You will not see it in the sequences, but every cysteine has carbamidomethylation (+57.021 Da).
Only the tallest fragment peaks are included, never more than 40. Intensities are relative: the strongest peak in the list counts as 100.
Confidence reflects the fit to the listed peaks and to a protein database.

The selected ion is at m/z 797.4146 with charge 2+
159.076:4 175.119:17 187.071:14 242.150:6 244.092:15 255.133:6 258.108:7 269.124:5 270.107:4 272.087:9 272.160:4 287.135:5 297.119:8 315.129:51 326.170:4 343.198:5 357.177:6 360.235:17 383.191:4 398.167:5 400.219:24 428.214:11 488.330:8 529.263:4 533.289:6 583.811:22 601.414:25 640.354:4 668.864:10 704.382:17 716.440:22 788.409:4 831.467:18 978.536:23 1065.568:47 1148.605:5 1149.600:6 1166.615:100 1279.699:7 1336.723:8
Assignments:
y1+ +R	175.119
y3+ +GK	360.235
y4+ +K	488.330
y5+ +L	601.414
y6+ +D	716.440
y7+ +D	831.467
y8+ +F	978.536
y9+ +S	1065.568
y9++	533.289
y10+ +T	1166.615
y10++	583.811
y11+ +I	1279.699
y11++	640.354
y12+ +G	1336.723
y12++	668.864
y13++ +A	704.382
b2+ +AD	187.071
b3+ +A	258.108
b4+ +G	315.129
b5+ +I	428.214
b6+ +T	529.263
y10-H2O+	1148.605
b4-H2O+	297.119
a2+	159.076
a4+	287.135
a5+	400.219
parent-H2O++	788.409
internal AGI	242.150
internal DAG	244.092
internal GIT	272.160
internal AGIT	343.198
internal DAGI	357.177
y10-H2O+ 13C	1149.600
Peptide candidates:
* ADAGITSFDDLKGKR (prob. 99%)
Molecular formula: C68H112N20O24
Precursor error: -0.7 ppm
Share of listed intensity explained: 93%
Bond coverage: 12 of 14
Species: Ruegeria pomeroyi
Residues the ladder does not order: A1-D2, G13-K14

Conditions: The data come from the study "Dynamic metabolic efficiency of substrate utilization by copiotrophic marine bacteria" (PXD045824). Species in the dataset: Alteromonas macleodii and Ruegeria pomeroyi DSS-3. Conditions of this sample: strain: DSS-3; material: cells; medium: glucose + acetate. Digestion was done with trypsin. The spectra were recorded on Orbitrap Fusion.